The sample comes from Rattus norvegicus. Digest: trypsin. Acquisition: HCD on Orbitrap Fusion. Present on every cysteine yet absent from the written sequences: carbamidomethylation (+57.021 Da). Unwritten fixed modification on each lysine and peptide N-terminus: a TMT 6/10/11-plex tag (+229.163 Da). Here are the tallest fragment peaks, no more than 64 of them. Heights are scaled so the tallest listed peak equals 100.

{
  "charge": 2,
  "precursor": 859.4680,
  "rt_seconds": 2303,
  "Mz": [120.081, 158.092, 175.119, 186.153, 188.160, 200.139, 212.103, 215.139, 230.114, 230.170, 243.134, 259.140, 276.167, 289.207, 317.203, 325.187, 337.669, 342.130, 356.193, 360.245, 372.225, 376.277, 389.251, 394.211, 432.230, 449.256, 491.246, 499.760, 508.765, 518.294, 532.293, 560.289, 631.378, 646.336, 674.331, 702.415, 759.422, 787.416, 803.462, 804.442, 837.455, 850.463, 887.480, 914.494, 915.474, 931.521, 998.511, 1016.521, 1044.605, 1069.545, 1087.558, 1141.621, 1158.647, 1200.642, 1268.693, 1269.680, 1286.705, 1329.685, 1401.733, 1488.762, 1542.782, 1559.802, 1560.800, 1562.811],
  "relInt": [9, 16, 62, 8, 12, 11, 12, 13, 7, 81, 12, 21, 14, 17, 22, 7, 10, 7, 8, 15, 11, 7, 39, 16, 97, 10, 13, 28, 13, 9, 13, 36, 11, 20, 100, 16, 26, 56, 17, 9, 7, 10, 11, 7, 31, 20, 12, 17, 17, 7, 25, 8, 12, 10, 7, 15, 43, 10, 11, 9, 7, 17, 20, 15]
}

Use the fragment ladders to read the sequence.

At charge 2+, a precursor m/z of 859.4680 gives a neutral mass of 1716.921 Da.

The y series goes from the C-terminus, and its starting value is water plus a proton (19.018):
y1 175.119: +156.101 = R
y2 276.167: +101.048 = T
y3 389.251: +113.084 = L/I
y4 518.294: +129.043 = E
y5 631.378: +113.084 = L/I
y6 702.415: +71.037 = A
y7 803.462: +101.047 = T
y8 931.521: +128.059 = Q
y9 1044.605: +113.084 = L/I
y10 1158.647: +114.042 = N
y11 1286.705: +128.058 = Q
y12 1401.733: +115.028 = D
Intact peptide (MH+) less the final y ion: 316.20 = S with the terminal +229.16

In the b series, reading runs from the N-terminus and begins at a proton (1.007):
b1 317.203: +316.196 = S with the terminal +229.16
b2 432.230: +115.027 = D
b3 560.289: +128.059 = Q
b4 674.331: +114.042 = N
b5 787.416: +113.085 = L/I
b6 915.474: +128.058 = Q
b7 1016.521: +101.047 = T
b8 1087.558: +71.037 = A
b9 1200.642: +113.084 = L/I
b10 1329.685: +129.043 = E
From the final b ion to the full peptide (MH+, water subtracted): 370.23 = a gap (residues unknown)

The peptide that matches is SDQNLQTALELTR, with a calculated mass of 1716.921 Da. The steps do not tell L from I, so the letters chosen there are not shown by the ladders.

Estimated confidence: 99%
Interpreted peaks:
y1-NH3	158.092
y1	175.119
int QT-H2O	212.103
int LT	215.139
int QT	230.114
whole tag	230.170
int LE	243.134
y2-NH3	259.140
y2	276.167
a1	289.207
b1	317.203
int QNL	356.193
y3-NH3	372.225
y3	389.251
b2	432.230
y4	518.294
a3	532.293
b3	560.289
y5	631.378
a4	646.336
b4	674.331
y6	702.415
a5	759.422
b5	787.416
y7	803.462
prec-H2O^2	850.463
a6	887.480
y8-NH3	914.494
b6	915.474
y8	931.521
b7-H2O	998.511
b7	1016.521
y9	1044.605
b8-H2O	1069.545
b8	1087.558
y10-NH3	1141.621
y10	1158.647
b9	1200.642
y11-H2O	1268.693
y11-NH3	1269.680
y11	1286.705
b10	1329.685
y12	1401.733